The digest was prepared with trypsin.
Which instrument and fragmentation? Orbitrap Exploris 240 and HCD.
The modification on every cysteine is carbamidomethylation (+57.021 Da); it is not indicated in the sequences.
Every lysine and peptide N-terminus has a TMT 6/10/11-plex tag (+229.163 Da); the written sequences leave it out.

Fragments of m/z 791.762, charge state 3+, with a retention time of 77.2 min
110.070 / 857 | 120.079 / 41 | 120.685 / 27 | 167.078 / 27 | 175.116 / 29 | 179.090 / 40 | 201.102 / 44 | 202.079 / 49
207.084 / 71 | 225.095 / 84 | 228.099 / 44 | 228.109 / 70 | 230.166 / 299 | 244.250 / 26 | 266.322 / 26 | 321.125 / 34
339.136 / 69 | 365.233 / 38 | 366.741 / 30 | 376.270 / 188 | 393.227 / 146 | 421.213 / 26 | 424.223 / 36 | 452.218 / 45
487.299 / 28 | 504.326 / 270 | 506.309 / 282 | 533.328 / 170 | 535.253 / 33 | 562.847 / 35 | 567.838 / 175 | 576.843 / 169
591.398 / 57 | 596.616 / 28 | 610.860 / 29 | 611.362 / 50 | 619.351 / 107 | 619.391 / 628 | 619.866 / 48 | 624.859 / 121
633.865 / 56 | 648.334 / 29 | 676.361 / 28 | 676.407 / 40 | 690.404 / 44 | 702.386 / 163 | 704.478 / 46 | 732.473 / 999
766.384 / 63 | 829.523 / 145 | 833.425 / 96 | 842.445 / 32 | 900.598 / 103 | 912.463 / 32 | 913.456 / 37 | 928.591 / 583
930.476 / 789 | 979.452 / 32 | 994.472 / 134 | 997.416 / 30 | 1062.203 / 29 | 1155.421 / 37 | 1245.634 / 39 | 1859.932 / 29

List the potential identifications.
YLILPVHSNIPMM(ox)DQK (prob. 98%)

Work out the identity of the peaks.
110.070 immonium H; 202.079 int SN; 207.084 int HS-H2O; 225.095 int HS; 230.166 whole tag; 321.125 int HSN-H2O; 339.136 int HSN; 365.233 a1; 376.270 y1; 393.227 b1; 421.213 int PVHS; 452.218 int HSNI; 487.299 y2-NH3; 504.326 y2; 506.309 b2; 533.328 b7++; 535.253 int PVHSN; 567.838 b8-H2O++; 576.843 b8++; 591.398 a3; 619.351 y3; 619.391 b3; 624.859 b9-H2O++; 633.865 b9++; 648.334 int PVHSNI; 690.404 b10++; 702.386 y4-CH4SO; 704.478 a4; 732.473 b4; 766.384 y4; 829.523 b5; 833.425 y5-CH4SO; 900.598 a6; 928.591 b6; 930.476 y6-CH4SO; 994.472 y6

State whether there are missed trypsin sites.
None present.

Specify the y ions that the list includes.
y1, y2, y3, y4 and y6.